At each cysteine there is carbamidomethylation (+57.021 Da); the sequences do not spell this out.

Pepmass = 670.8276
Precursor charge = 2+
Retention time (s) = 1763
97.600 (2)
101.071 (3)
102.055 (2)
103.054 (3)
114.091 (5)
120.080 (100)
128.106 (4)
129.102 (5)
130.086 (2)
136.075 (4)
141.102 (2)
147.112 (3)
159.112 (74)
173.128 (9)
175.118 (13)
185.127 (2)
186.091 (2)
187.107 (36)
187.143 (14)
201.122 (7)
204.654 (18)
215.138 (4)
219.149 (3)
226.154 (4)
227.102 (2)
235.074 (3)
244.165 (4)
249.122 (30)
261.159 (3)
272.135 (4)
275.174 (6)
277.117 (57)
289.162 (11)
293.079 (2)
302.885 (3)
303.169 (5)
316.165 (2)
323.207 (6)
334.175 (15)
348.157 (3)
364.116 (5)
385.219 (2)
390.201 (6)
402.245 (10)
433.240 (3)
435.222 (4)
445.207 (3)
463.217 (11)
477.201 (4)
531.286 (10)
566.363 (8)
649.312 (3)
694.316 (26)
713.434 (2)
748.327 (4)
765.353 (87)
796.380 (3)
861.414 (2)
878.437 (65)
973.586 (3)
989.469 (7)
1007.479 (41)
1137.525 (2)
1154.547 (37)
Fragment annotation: [(175.118, "y1 +R"), (289.162, "y2 +N"), (402.245, "y3 +L"), (531.286, "y4 +E"), (694.316, "y5 +M[Dioxidation]"), (765.353, "y6 +A"), (878.437, "y7 +I"), (1007.479, "y8 +E"), (1154.547, "y9 +F"), (187.107, "b2 +SV"), (334.175, "b3 +F"), (463.217, "b4 +E"), (272.135, "y2-NH3"), (385.219, "y3-NH3"), (748.327, "y6-NH3"), (861.414, "y7-NH3"), (989.469, "y8-H2O"), (1137.525, "y9-NH3"), (316.165, "b3-H2O"), (445.207, "b4-H2O"), (159.112, "a2"), (435.222, "a4"), (185.127, "internal IA"), (235.074, "internal AM[Dioxidation]"), (249.122, "internal FE-CO"), (277.117, "internal FE"), (293.079, "internal M[Dioxidation]E"), (348.157, "internal IAM[Dioxidation]"), (364.116, "internal AM[Dioxidation]E"), (390.201, "internal FEI"), (477.201, "internal EIAM[Dioxidation]"), (102.055, "immonium E"), (120.080, "immonium F")]
Best candidate: SVFEIAM[Dioxidation]ELNR (confidence 0.90)
Modifications: dioxidation on M7
Elemental formula: C57H93N15O20S
Monoisotopic mass: 1339.6442 Da
Mass error: -2.6 ppm
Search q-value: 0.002
Protein match: Lipoamide acyltransferase component of branched-chain alpha-keto acid dehydrogenase complex, mitochondrial (Dbt, P53395)
Location: 366-376
Taxon: Mus musculus
Neutral mass: 1339.641 Da
Order taken from the database: S1-V2

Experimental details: The sample material stems from Mus musculus. Experimental condition: genotype: wild type; treatment: anti-DBT antibody pull-down. Cleaved with trypsin. Instrument = Q Exactive; fragmentation = HCD.